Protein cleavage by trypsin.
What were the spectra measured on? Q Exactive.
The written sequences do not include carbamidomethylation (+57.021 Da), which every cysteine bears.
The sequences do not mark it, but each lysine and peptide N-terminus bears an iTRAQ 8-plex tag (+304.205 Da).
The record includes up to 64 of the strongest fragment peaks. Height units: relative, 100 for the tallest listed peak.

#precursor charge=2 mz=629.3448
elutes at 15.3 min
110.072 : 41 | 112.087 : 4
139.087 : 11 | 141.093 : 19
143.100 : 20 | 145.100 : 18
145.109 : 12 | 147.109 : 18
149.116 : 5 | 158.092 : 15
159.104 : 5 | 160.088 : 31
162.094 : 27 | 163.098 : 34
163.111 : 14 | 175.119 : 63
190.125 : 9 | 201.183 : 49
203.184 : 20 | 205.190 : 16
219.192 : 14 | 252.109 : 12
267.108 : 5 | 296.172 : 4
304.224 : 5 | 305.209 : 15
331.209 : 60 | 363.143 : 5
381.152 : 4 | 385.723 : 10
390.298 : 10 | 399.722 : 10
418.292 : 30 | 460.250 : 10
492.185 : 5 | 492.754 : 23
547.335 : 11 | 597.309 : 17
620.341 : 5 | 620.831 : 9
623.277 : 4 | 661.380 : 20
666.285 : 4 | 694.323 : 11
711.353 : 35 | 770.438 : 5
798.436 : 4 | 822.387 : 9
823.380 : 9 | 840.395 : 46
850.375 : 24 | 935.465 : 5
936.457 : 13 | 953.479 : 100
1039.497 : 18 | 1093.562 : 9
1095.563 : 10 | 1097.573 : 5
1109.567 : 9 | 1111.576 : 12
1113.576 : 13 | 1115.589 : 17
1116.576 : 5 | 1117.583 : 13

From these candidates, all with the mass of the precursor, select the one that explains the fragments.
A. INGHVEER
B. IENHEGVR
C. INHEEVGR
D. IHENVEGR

B = IENHEGVR.

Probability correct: 99%
Labelled peaks:
175.119  y1
331.209  y3
840.395  y7
110.072  imm H
711.353  y6
418.292  b1
492.754  b6^2+
661.380  b3
597.309  y5
158.092  y1-17
305.209  intact tag
252.109  internal-NH
547.335  b2
694.323  y6-17
399.722  b4^2+
460.250  y4
390.298  a1
620.831  prec-17^2+
822.387  y7-18
363.143  internal-ENH-18
620.341  prec-18^2+
267.108  internal-HE
381.152  internal-ENH
798.436  b4
112.087  imm R-17